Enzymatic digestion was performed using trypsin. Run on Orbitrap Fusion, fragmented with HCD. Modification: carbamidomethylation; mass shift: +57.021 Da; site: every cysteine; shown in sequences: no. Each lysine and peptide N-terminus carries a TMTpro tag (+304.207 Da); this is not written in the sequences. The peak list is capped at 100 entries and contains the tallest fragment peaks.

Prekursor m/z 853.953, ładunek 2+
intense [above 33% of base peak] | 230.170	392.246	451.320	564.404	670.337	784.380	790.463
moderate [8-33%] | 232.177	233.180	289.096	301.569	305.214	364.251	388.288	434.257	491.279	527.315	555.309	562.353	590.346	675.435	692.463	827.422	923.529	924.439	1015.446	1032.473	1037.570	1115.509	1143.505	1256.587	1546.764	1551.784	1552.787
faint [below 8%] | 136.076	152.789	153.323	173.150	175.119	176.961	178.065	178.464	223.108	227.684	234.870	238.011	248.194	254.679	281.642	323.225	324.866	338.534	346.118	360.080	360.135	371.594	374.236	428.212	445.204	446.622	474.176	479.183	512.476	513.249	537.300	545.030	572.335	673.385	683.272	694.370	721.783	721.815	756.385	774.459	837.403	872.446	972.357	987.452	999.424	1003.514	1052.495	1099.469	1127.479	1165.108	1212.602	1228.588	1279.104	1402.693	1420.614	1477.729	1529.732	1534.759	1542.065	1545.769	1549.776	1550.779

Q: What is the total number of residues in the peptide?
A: It has 9 residues.

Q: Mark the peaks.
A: 451.320: y1+, 564.404: y2+, 692.463: y3+, 923.529: y5+, 1037.570: y6+, 392.246: b1+, 555.309: b2+, 670.337: b3+, 784.380: b4+, 1015.446: b6+, 1143.505: b7+, 1256.587: b8+, 675.435: y3-NH3+, 537.300: b2-H2O+, 837.403: b5-H2O+, 364.251: a1+, 527.315: a2+, 756.385: a4+, 987.452: a6+, 1115.509: a7+, 1228.588: a8+, 289.096: internal CQ, 346.118: internal NAC, 360.135: internal ACQ, 474.176: internal NACQ, 136.076: imm(Y), 305.214: tag ion

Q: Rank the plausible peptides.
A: SYDNACQIK (confidence 99%)

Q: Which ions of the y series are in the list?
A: y1, y2, y3, y5 and y6.

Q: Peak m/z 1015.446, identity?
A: Ion b6+ is the peak at m/z 1015.446: the first 6 residues (SYDNAC), charge 1+.

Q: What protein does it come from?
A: Transmembrane protein with EGF-like and two follistatin-like domains 2 (Tmeff2, A0A8I6GGQ4), residues 201 to 209; the same sequence is also encoded elsewhere (other genes: 1).